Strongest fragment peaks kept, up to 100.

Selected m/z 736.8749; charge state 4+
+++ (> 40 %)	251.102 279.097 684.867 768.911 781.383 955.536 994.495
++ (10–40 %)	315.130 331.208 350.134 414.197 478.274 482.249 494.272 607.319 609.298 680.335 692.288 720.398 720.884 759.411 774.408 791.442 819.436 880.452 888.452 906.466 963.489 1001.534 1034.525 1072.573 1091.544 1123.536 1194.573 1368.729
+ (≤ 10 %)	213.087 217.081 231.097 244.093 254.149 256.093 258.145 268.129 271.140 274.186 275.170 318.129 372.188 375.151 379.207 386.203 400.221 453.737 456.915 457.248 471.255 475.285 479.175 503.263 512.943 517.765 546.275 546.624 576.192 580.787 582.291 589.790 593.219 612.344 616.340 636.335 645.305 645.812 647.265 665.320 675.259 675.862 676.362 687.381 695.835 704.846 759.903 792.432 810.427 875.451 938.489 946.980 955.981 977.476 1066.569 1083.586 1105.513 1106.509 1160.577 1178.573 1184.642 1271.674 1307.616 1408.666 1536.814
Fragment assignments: [(213.087, "internal ET-H2O"), (217.081, "internal SE"), (231.097, "internal ET"), (244.093, "internal ADG"), (258.145, "y2-NH3"), (275.170, "y2"), (315.130, "internal ADGA"), (318.129, "internal SET"), (375.151, "internal GSET"), (379.207, "b4"), (414.197, "internal PSTQ"), (453.737, "b9++"), (456.915, "y12+++"), (457.248, "y12+++ M+1"), (475.285, "y4"), (478.274, "b5"), (482.249, "b10++"), (512.943, "y14+++"), (517.765, "b11++"), (546.275, "b12++"), (546.624, "y15+++"), (580.787, "b13-H2O++"), (589.790, "b13++"), (607.319, "b6"), (612.344, "y5"), (636.335, "y11++"), (645.305, "b14-H2O++"), (645.812, "b14-H2O++ M+1"), (675.862, "y12-H2O++"), (676.362, "y12-NH3++"), (680.335, "y20+++"), (684.867, "y12++"), (695.835, "b15-H2O++"), (704.846, "b15++"), (720.398, "b7"), (759.411, "y6"), (759.903, "y14-H2O++"), (768.911, "y14++"), (791.442, "b8"), (810.427, "y15-H2O++"), (819.436, "y15++"), (875.451, "y16-NH3++"), (888.452, "b9-H2O"), (906.466, "b9"), (946.980, "y18-H2O++"), (955.536, "y8"), (955.981, "y18++"), (963.489, "b10"), (1034.525, "b11"), (1066.569, "y9-NH3"), (1083.586, "y9"), (1091.544, "b12"), (1160.577, "b13-H2O"), (1178.573, "b13"), (1184.642, "y10"), (1271.674, "y11"), (1307.616, "b14"), (1368.729, "y12"), (1408.666, "b15"), (1536.814, "y14")]
Sequence: GIAHVELADGAGSETPAPSTQPVFHTVQK
P(correct): 0.99
Runners-up: none in contention
PTMs: none
Calculated monoisotopic mass: 2943.4726 Da
Mass error: -0.7 ppm
Cleavages seen: 21 of 28
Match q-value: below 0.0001
Protein: Potassium binding protein Kbp (Pden_2004, A1B3K2)
Position in protein: 87-115
Observed mass: 2943.470 Da
Order taken from the database: G1-H4, P16-A17, P22-V23, T26-V27, Q28-K29

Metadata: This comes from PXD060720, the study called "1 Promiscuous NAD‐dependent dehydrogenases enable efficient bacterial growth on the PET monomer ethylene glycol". Sample species: Paracoccus denitrificans SD1. Experimental condition: material: cells. Peptides were produced with trypsin as the protease. Recorded with HCD fragmentation (instrument: Orbitrap Exploris 480).